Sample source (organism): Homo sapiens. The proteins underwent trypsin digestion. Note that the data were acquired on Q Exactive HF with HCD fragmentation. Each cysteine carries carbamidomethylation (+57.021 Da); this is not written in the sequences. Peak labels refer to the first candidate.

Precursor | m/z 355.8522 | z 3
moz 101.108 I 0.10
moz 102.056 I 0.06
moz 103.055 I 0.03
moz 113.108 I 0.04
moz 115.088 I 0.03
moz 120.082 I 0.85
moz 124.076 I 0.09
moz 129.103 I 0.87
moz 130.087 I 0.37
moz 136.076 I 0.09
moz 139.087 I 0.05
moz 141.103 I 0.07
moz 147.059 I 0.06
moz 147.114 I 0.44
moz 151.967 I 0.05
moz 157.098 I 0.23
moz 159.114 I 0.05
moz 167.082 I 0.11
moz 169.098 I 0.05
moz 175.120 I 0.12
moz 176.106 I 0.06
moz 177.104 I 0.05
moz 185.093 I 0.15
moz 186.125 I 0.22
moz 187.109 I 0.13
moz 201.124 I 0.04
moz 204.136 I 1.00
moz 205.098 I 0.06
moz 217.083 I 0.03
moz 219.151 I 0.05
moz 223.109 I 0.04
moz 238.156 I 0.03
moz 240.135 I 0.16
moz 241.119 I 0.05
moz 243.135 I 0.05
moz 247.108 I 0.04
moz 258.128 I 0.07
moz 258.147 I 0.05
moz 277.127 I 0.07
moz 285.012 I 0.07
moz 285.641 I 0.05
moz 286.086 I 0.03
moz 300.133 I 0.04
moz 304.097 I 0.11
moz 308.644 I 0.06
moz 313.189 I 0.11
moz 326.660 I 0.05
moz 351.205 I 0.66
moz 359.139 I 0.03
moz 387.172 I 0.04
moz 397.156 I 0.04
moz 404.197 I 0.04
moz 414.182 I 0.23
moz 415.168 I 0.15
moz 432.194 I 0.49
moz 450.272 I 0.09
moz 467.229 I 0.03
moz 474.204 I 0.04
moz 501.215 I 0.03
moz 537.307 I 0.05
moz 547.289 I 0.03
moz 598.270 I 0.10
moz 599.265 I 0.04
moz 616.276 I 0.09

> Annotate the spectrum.
ion	m/z
y1	147.114
y2	204.136
y3	351.205
y3++	176.106
y4	450.272
b2	258.147
b5	616.276
b5++	308.644
y1-H2O	129.103
y1-NH3	130.087
y2-H2O	186.125
y2-NH3	187.109
y5-NH3	547.289
b2-H2O	240.135
b2-NH3	241.119
b3-H2O	387.172
b5-H2O	598.270
b5-NH3++	300.133
a1	101.108
int. FG-CO	177.104
int. FG	205.098
int. M[+15.9949]PN	359.139
imm(E)	102.056
imm(F)	120.082

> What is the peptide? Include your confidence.
- KEM[+15.9949]PNVFGK [near certain, 99%]